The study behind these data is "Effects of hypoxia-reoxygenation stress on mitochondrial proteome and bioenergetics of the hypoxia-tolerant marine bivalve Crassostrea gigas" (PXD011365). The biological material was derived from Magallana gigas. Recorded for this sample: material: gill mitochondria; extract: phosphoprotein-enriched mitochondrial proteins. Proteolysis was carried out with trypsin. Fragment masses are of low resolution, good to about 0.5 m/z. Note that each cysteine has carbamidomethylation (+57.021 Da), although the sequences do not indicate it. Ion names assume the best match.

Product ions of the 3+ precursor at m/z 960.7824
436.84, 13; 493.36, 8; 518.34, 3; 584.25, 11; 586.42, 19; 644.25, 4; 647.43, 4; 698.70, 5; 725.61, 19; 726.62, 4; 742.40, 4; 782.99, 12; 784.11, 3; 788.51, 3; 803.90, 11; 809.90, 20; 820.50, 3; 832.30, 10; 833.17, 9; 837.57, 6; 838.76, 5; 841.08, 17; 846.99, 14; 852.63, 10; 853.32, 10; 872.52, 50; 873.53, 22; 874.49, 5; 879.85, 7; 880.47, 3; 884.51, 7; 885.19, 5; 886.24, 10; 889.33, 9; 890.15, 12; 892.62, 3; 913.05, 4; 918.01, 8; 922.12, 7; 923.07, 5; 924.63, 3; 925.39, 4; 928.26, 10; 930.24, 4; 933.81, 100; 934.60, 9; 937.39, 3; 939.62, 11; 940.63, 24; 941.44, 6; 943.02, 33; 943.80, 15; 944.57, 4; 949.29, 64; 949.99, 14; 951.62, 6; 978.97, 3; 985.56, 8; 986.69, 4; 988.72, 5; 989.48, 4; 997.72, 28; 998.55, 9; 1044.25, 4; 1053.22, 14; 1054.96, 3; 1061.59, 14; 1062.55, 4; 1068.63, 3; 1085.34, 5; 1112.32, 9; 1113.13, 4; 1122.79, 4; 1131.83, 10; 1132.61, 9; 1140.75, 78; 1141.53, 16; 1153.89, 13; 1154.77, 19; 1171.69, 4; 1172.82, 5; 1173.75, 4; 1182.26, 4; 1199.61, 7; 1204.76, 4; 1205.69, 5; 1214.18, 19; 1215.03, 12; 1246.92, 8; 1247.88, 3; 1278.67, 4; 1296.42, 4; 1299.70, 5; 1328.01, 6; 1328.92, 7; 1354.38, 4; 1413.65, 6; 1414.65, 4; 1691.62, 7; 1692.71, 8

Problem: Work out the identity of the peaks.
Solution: y7 2+ at 436.84, y4 at 518.34, b5-NH3 at 584.25, y9 2+ at 586.42, y5 at 647.43, y11 2+ at 725.61, y12 2+ at 782.99, y20 3+ at 809.90, y13 2+ at 832.30, y7 at 872.52, y7 isotope at 873.53, y14 2+ at 890.15, b16-H2O 2+ at 939.62, y15 2+ at 940.63, y8 at 985.56, y8 isotope at 986.69, y16 2+ at 997.72, y17 2+ at 1061.59, y18 2+ at 1112.32, y19 2+ at 1140.75, y9 at 1171.69, b20 2+ at 1182.26, y20 2+ at 1214.18, y21 2+ at 1278.67

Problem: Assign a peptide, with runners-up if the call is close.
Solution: QPVEM(ox)GTQNTDVDYDWIPKETLER [very strong]

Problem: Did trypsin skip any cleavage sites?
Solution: Yes: after K19 (1 in all).